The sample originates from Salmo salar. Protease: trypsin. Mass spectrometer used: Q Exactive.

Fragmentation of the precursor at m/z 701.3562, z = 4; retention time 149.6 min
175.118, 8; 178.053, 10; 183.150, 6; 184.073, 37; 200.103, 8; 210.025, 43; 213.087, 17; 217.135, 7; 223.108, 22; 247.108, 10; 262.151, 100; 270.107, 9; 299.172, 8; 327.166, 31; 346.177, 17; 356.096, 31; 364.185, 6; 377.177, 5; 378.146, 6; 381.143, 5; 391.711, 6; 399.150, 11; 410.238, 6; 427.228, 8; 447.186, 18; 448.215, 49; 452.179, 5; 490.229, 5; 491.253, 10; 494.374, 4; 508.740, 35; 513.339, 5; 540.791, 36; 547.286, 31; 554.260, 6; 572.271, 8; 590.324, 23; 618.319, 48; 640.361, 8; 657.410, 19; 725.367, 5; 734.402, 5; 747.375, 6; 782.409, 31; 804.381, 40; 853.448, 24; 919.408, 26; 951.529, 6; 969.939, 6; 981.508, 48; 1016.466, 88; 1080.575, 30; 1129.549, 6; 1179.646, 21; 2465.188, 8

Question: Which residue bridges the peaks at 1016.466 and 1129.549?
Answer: The distance between the peaks is 113.083, which fits the residue mass of leucine or isoleucine (L/I), 113.084.

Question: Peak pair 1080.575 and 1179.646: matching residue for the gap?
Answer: The gap amounts to 99.071; the matching residue is valine (V) at residue mass 99.068.

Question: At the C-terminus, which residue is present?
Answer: That is arginine (R).

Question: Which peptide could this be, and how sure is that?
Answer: MPELTPLAQVVVYTMLPDGEAVADSR [very likely]

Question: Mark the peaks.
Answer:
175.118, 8 [y1]; 178.053, 10 [?]; 183.150, 6 [?]; 184.073, 37 [?]; 200.103, 8 [internal AQ]; 210.025, 43 [?]; 213.087, 17 [internal PD]; 217.135, 7 [?]; 223.108, 22 [?]; 247.108, 10 [?]; 262.151, 100 [y2]; 270.107, 9 [internal PDG]; 299.172, 8 [internal AQV]; 327.166, 31 [?]; 346.177, 17 [internal TML]; 356.096, 31 [?]; 364.185, 6 [internal VYT]; 377.177, 5 [y3]; 378.146, 6 [?]; 381.143, 5 [?]; 391.711, 6 [?]; 399.150, 11 [internal PDGE]; 410.238, 6 [internal PLAQ]; 427.228, 8 [?]; 447.186, 18 [?]; 448.215, 49 [y4]; 452.179, 5 [?]; 490.229, 5 [?]; 491.253, 10 [?]; 494.374, 4 [?]; 508.740, 35 [y10++]; 513.339, 5 [?]; 540.791, 36 [?]; 547.286, 31 [y5]; 554.260, 6 [b5-H2O]; 572.271, 8 [b5]; 590.324, 23 [?]; 618.319, 48 [y6]; 640.361, 8 [?]; 657.410, 19 [?]; 725.367, 5 [?]; 734.402, 5 [?]; 747.375, 6 [?]; 782.409, 31 [b7]; 804.381, 40 [y8]; 853.448, 24 [b8]; 919.408, 26 [y9]; 951.529, 6 [?]; 969.939, 6 [?]; 981.508, 48 [b9]; 1016.466, 88 [y10]; 1080.575, 30 [b10]; 1129.549, 6 [y11]; 1179.646, 21 [b11]; 2465.188, 8 [?]

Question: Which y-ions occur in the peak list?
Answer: y1, y2, y3, y4, y5, y6, y8, y9, y10 and y11.

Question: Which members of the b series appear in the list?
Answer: b5, b7, b8, b9, b10 and b11.

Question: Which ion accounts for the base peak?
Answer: m/z 262.151 = y2; the last 2 residues (SR), charge 1+.